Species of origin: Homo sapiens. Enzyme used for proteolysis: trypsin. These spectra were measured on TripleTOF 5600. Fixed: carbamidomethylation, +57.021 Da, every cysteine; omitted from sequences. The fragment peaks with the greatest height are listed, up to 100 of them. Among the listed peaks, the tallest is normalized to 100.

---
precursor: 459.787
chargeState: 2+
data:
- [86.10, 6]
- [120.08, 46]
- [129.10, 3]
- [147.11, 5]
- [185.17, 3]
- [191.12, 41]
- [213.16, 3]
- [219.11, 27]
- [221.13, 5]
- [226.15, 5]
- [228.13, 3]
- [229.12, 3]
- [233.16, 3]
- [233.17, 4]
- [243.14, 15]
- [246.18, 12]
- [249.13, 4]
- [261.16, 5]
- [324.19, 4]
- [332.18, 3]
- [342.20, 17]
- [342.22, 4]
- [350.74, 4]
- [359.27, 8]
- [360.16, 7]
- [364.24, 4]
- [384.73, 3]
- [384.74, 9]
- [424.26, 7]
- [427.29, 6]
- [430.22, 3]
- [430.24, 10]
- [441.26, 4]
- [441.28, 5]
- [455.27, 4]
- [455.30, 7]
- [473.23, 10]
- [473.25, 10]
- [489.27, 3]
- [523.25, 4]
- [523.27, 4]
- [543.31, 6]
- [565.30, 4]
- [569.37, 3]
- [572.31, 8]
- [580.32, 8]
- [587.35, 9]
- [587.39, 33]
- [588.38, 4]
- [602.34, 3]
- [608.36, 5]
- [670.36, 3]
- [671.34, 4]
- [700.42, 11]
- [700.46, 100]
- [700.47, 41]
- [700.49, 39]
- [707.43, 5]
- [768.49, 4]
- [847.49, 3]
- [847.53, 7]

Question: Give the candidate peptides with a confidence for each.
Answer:
1) AFLEVLVK 0.98

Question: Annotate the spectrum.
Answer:
700.46 → y6
120.08 → immonium F
191.12 → a2
587.39 → y5
219.11 → b2
246.18 → y2
359.27 → y3
424.26 → y7 2+
847.53 → y7
86.10 → immonium L/I
147.11 → y1
261.16 → FL internal
342.22 → y6-NH3 2+
350.74 → y6 2+
129.10 → y1-H2O
569.37 → y5-H2O
489.27 → FLEV internal
229.12 → EV internal